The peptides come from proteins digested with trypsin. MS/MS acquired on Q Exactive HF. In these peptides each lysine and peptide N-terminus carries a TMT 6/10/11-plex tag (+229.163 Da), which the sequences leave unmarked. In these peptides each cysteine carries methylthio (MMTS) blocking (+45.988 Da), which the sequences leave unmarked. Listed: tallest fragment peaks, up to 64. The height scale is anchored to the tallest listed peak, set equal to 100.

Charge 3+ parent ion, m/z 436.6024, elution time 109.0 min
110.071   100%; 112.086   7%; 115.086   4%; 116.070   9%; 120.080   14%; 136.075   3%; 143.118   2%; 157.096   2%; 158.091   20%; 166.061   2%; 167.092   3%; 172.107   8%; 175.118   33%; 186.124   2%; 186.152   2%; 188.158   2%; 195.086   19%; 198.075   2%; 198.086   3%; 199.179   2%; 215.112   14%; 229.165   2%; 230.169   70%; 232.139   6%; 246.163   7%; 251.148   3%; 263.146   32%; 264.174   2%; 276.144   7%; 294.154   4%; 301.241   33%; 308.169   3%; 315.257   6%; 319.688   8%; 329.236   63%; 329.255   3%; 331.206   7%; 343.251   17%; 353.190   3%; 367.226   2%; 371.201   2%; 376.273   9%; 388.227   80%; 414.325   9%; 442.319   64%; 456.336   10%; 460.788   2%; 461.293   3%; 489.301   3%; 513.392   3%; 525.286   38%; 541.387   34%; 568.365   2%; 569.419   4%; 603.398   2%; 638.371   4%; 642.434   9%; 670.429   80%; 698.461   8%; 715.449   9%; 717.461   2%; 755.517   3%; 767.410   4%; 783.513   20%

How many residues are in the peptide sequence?
Residue count: 10.

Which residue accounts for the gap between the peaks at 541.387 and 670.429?
A difference of 129.042 is observed; it matches glutamate (E), residue mass 129.043.

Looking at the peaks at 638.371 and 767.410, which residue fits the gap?
The interval measures 129.039 and matches glutamate (E), residue mass 129.043.

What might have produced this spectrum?
1. VIVEIHGVGR 0.99

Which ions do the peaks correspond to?
- 110.07: imm(H)
- 670.43: b4
- 388.23: y4
- 230.17: tag ion
- 442.32: b2
- 329.24: b1
- 525.29: y5
- 541.39: b3
- 175.12: y1
- 301.24: a1
- 263.15: y5^2+
- 783.51: b5
- 158.09: y1-NH3
- 195.09: internal HG
- 215.11: y2-NH3
- 642.43: a4
- 414.33: a2
- 319.69: y6^2+
- 112.09: imm(R-NH3)
- 331.21: y3
- 232.14: y2
- 638.37: y6
- 294.15: internal HGV
- 767.41: y7
- 251.15: internal IH
- 513.39: a3
- 755.52: a5
- 489.30: b7^2+
- 308.17: internal IHG
- 167.09: internal HG-CO
- 157.10: internal GV
- 460.79: b6^2+
- 371.20: y4-NH3